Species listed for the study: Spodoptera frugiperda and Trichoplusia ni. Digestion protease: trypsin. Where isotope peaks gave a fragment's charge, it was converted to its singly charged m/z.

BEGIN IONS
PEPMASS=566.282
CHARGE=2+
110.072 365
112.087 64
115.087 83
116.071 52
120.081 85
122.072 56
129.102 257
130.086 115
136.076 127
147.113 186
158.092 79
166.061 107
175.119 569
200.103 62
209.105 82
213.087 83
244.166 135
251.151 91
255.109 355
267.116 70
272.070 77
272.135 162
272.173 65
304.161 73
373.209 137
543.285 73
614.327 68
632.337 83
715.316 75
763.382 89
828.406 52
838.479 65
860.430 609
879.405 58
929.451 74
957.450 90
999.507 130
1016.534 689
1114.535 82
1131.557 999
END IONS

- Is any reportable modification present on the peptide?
  Nope.

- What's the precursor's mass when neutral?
  1130.549 Da, i.e. (m/z − 1.00728) × 2.

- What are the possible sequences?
  DRPMNTLER (confidence 0.99)

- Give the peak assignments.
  {"y1": 175.119, "y2": 304.161, "y5": 632.337, "y6": 763.382, "y7": 860.430, "y8": 1016.534, "b2": 272.135, "b6": 715.316, "b7": 828.406, "b8": 957.450, "y1-17": 158.092, "y5-18": 614.327, "y8-17": 999.507, "b2-17": 255.109, "a8": 929.451, "parent": 1131.557, "Imm-R-17": 112.087}